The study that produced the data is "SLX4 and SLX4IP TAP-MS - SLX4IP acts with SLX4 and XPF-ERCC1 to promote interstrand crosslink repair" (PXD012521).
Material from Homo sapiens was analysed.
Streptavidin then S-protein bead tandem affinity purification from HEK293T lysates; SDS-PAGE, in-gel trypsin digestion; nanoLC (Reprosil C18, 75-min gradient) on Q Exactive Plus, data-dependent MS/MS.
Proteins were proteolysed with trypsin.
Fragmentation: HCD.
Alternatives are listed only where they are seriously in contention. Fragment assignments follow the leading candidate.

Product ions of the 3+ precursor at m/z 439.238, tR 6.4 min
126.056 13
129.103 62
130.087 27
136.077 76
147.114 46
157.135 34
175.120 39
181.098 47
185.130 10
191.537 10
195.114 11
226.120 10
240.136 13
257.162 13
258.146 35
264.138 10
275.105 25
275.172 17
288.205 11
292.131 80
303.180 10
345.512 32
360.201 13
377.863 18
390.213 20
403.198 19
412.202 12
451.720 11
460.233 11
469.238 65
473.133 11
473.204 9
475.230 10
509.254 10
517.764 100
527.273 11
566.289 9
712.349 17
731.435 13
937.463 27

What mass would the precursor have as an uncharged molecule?
Take the m/z, subtract 1.00728, multiply what remains by 3, and you get 1314.692 Da.

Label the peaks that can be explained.
a2: 157.135
y1: 175.120
b2: 185.130
y5^2: 264.138
y3: 303.180
y10^3: 345.512
y11^3: 377.863
y4: 390.213
y8-NH3^2: 412.202
y9-H2O^2: 460.233
y9^2: 469.238
y10^2: 517.764
y5: 527.273
y11^2: 566.289
y7: 712.349
y9: 937.463

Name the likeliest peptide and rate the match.
ALPPPQGQHSGAR
Chance of being right: 99%
Also possible: n/a